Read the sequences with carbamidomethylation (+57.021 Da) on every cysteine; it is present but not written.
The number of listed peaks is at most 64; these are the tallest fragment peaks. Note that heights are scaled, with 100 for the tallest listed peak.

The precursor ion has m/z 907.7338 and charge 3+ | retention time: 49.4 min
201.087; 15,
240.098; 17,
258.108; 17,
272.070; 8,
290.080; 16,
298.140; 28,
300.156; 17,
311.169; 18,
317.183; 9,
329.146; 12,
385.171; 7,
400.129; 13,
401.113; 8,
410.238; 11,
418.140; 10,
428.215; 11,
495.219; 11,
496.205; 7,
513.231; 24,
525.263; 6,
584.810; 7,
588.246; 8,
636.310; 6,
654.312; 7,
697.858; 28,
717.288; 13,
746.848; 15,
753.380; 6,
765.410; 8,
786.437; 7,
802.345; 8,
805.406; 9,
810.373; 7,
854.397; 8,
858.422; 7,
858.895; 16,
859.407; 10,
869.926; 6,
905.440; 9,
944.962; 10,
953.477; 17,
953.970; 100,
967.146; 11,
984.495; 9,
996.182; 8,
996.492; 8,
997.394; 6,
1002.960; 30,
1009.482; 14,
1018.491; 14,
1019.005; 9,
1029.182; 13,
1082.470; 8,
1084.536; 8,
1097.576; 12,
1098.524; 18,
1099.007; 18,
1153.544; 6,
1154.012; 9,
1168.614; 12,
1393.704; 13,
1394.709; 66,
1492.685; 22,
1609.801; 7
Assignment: VAEQCEPAESQPEALS[Phospho]EK[Label:2H(4)]EDVCK[Label:2H(4)]
Reliability: very strong
Other possibilities: n/a
Elemental formula: C107H166[2H]8N29O47PS2 | Error: -0.1 ppm | Intensity explained: 70% | Source protein: TATA element modulatory factor (TMF1, P82094) | Protein positions: 427-449 | Precursor neutral mass: 2720.180 Da
Peak assignments:
201.087; 15 = internal AE,
240.098; 17 = internal EQ-H2O,
258.108; 17 = internal EQ,
272.070; 8 = internal CE-H2O,
290.080; 16 = internal CE,
298.140; 28 = internal EPA,
300.156; 17 = b3,
311.169; 18 = y2,
317.183; 9 = unassigned,
329.146; 12 = internal AEQ,
385.171; 7 = internal PAES,
400.129; 13 = internal EQC-H2O,
401.113; 8 = unassigned,
410.238; 11 = y3,
418.140; 10 = internal EQC,
428.215; 11 = b4,
495.219; 11 = unassigned,
496.205; 7 = unassigned,
513.231; 24 = internal PAESQ,
525.263; 6 = y4,
584.810; 7 = y10-H3PO4 2+,
588.246; 8 = b5,
636.310; 6 = unassigned,
654.312; 7 = y5,
697.858; 28 = y12-H3PO4 2+,
717.288; 13 = b6,
746.848; 15 = y12 2+,
753.380; 6 = unassigned,
765.410; 8 = unassigned,
786.437; 7 = unassigned,
802.345; 8 = unassigned,
805.406; 9 = y14-H3PO4 2+,
810.373; 7 = unassigned,
854.397; 8 = y14 2+,
858.422; 7 = unassigned,
858.895; 16 = unassigned,
859.407; 10 = unassigned,
869.926; 6 = y15-H3PO4 2+,
905.440; 9 = y16-H3PO4 2+,
944.962; 10 = unassigned,
953.477; 17 = unassigned,
953.970; 100 = y17-H3PO4 2+,
967.146; 11 = unassigned,
984.495; 9 = y8-H3PO4,
996.182; 8 = unassigned,
996.492; 8 = unassigned,
997.394; 6 = b9-NH3,
1002.960; 30 = y17 2+,
1009.482; 14 = unassigned,
1018.491; 14 = y18-H3PO4 2+,
1019.005; 9 = unassigned,
1029.182; 13 = unassigned,
1082.470; 8 = y8,
1084.536; 8 = unassigned,
1097.576; 12 = y9-H3PO4,
1098.524; 18 = unassigned,
1099.007; 18 = unassigned,
1153.544; 6 = unassigned,
1154.012; 9 = unassigned,
1168.614; 12 = y10-H3PO4,
1393.704; 13 = unassigned,
1394.709; 66 = y12-H3PO4,
1492.685; 22 = y12,
1609.801; 7 = y14-H3PO4

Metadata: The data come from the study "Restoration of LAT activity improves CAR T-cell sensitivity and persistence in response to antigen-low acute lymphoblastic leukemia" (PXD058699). The sample under study is from Homo sapiens. Sample details: strain: Jurkat (CD22BBz CAR clone) co-incubated with NALM6; material: cells; time: 15 min co-incubation; extract: phosphopeptides (TiO2 and Fe-NTA enrichment); fraction: high pH fraction 5. The peptides come from proteins digested with trypsin. MS/MS on Q Exactive HF-X, fragmentation by HCD.